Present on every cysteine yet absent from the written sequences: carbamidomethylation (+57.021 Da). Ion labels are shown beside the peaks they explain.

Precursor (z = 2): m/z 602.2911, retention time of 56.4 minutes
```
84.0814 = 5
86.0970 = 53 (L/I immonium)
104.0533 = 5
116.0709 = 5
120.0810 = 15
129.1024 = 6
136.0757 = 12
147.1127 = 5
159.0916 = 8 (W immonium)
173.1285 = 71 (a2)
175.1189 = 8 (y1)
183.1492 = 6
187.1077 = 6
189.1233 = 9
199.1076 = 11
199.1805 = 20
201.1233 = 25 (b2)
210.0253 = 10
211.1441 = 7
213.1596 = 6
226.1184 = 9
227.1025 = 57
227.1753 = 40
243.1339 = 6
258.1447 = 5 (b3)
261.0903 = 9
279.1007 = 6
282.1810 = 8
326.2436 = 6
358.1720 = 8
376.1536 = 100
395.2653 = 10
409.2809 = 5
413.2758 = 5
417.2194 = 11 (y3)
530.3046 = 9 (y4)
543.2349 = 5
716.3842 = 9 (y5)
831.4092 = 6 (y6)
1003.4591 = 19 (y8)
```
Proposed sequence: SLGDDWLQNR - 0.99
Mods: none; Chemical formula: C51H78N16O18; Monoisotopic mass: 1202.5680 Da; Precursor error: -0.3 ppm; Share of listed intensity explained: 36%; Cleavages seen: 7 of 9; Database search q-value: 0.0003; Protein's organism: Porites lobata

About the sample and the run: The analysed material came from Porites lobata. Experimental condition: material: coral fragment; extract: host S9 post-mitochondrial protein fraction, tryptic digest. Protease: trypsin. MS instrument: Q Exactive | fragmentation: HCD.